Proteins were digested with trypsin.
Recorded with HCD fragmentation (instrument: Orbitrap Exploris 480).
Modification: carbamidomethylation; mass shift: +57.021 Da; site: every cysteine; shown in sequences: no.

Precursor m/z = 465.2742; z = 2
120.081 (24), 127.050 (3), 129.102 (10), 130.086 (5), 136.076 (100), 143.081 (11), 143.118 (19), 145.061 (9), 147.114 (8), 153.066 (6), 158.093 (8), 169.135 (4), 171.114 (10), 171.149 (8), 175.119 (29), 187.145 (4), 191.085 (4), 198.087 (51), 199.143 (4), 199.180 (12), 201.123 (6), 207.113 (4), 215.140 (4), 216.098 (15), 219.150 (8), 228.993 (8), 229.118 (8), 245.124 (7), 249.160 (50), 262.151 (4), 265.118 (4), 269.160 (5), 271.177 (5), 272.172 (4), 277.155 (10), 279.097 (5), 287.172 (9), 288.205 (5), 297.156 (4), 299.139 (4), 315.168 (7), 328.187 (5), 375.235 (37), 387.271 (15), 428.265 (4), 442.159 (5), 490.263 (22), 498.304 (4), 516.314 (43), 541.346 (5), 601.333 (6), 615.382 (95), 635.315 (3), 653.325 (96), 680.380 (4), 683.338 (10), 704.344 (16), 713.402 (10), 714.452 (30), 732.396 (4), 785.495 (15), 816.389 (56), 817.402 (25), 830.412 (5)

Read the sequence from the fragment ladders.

Charge 2+ and m/z 465.2742 put the neutral mass of the precursor at 928.534 Da.

The y-ion series, read from the C-terminus, with a start of 19.018 (water plus a proton):
y1 175.119: +156.101 = R
y2 288.205: +113.086 = L/I
y3 387.271: +99.066 = V
y4 516.314: +129.043 = E
y5 615.382: +99.068 = V
y6 714.452: +99.070 = V
y7 785.495: +71.043 = A
End of the y ladder to MH+: 144.05 = a mass that would fit G + S

From the N-terminus, the b series, with one proton (1.007) as its origin:
b2 145.061: +144.054 = a mass that would fit G + S
b3 216.098: +71.037 = A
b4 315.168: +99.070 = V

That gives [144.054]AVVEVLR; these steps do not settle the rest. Each L may be isoleucine.

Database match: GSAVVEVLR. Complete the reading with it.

144.054: GS, 144.053 by calculation
The whole peptide comes to 928.534 Da, against 928.534 measured.

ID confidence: almost certain, 99%
Fragment ions:
  127.05 b2-18
  145.06 b2
  158.09 y1-17
  175.12 y1
  198.09 b3-18
  216.10 b3
  271.18 y2-17
  287.17 a4
  288.21 y2
  297.16 b4-18
  315.17 b4
  328.19 int VVE
  387.27 y3
  498.30 y4-18
  516.31 y4
  615.38 y5
  714.45 y6
  785.50 y7